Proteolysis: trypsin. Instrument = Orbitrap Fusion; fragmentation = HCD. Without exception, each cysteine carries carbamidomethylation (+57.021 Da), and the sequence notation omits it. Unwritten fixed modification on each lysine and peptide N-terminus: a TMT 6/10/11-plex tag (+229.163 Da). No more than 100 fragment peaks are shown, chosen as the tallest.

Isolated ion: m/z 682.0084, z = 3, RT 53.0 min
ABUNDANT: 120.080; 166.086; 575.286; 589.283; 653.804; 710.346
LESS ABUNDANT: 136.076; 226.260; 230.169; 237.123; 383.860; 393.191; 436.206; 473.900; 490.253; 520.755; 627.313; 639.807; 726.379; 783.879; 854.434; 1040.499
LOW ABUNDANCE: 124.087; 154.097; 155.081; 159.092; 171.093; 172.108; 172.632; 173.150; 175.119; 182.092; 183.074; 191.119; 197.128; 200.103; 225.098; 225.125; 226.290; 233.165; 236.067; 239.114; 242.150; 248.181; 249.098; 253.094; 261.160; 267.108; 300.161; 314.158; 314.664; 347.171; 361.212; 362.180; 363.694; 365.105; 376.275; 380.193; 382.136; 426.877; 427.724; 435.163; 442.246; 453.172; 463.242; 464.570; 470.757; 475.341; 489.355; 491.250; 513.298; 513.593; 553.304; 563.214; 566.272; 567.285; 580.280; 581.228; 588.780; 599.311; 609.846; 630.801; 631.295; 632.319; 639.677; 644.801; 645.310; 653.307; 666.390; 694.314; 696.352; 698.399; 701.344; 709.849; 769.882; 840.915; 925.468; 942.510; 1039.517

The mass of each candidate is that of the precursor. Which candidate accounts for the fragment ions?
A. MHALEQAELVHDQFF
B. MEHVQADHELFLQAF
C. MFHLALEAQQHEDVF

Option B. The b and y ion matches total 2 for A, 18 for B and 2 for C.

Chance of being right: 99%
Ions assigned: imm F (120.080), y1 (166.086), QA-CO internal (172.108), QA internal (200.103), DH-CO internal (225.098), intact tag (230.169), LF-CO internal (233.165), y2 (237.123), EH-CO internal (239.114), LQ internal (242.150), EH-H2O internal (249.098), DH internal (253.094), LF internal (261.160), EH internal (267.108), b3++ (314.158), y3-H2O (347.171), b1 (361.212), HEL-H2O internal (362.180), b4++ (363.694), HEL internal (380.193), DHE internal (382.136), b5++ (427.724), ADHE internal (453.172), b6++ (463.242), b2 (490.253), b7++ (520.755), b8-H2O++ (580.280), b8++ (589.283), a3 (599.311), b3 (627.313), b9-H2O++ (644.801), b9++ (653.804), b10-H2O++ (701.344), b10++ (710.346), b4 (726.379), b11++ (783.879), b5 (854.434), b6 (925.468), b7 (1040.499)